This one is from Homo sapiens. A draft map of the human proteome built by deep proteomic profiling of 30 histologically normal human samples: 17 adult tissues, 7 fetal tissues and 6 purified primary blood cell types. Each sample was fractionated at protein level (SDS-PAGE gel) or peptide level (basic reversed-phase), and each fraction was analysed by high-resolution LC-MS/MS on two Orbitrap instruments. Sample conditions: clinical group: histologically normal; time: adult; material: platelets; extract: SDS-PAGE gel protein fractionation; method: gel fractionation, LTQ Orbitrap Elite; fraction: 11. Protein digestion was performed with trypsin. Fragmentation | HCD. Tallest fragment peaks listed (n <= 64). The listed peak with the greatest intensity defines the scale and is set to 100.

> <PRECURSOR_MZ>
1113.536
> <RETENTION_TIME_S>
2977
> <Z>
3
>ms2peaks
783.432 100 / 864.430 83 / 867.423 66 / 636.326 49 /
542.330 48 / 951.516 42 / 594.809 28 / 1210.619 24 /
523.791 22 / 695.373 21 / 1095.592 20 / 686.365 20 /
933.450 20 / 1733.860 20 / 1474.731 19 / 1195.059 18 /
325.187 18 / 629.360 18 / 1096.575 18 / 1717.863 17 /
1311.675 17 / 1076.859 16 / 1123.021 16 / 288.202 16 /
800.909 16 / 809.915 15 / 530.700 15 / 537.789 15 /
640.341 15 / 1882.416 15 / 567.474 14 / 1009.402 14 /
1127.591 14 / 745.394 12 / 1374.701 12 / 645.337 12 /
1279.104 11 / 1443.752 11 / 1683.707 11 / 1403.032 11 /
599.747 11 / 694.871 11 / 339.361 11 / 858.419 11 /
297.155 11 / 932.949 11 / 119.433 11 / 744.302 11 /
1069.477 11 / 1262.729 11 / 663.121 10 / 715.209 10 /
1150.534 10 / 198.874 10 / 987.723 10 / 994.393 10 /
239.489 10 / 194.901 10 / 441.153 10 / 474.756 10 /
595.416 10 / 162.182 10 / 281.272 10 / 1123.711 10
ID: SRPEAVSHPLNTVTEDMYTN(+0.98)GSPAPGSPAQVK (prob. 0.99)
Formula: C142H224N40O51S
Explained intensity: 60%
Backbone bonds with an ion: 17 of 31
Protein's organism: Homo sapiens
Explained peaks:
297.155  int PAQ
325.187  int PLN
537.789  b10++
542.330  y5
594.809  b11++
629.360  y6
636.326  b12-H2O++
640.341  b6
645.337  b12++
686.365  b13-NH3++
694.871  b13++
745.394  b14++
783.432  y8
800.909  b15-H2O++
809.915  b15++
858.419  b16-H2O++
864.430  b8
867.423  b16++
932.949  b17++
933.450  b17++ isotope
951.516  y10
1095.592  y12
1210.619  y13
1311.675  y14
1474.731  y15
1733.860  b16